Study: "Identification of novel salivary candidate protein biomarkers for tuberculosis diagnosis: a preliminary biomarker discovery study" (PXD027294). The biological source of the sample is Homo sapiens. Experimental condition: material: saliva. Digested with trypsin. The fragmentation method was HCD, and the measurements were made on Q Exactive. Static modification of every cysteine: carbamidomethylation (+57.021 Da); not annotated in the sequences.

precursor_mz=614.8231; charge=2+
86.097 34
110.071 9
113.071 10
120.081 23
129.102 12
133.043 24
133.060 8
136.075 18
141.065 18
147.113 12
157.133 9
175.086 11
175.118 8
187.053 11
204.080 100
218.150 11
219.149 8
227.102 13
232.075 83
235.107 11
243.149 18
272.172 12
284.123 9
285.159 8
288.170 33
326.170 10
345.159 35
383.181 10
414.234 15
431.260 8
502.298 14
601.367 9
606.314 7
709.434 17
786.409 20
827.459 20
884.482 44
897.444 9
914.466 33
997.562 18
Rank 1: CALGPEVANVAK
Confidence: 0.99
Alternative assignments: none
PTMs: only the fixed ones
Monoisotopic mass: 1227.6282 Da
Error: +2.8 ppm
Cleavage: one end was not made by the enzyme
Order taken from the database: C1-A2, P5-E6, N9-V10
Peak assignments: imm. L/I 86.097; y1-18 129.102; a1 133.043; y1 147.113; a2 204.080; y2 218.150; PE internal 227.102; b2 232.075; GPE internal 284.123; PEV internal 326.170; b3 345.159; y8(2+) 414.234; y4 431.260; y5 502.298; y6 601.367; y8 827.459; y9 884.482; y10 997.562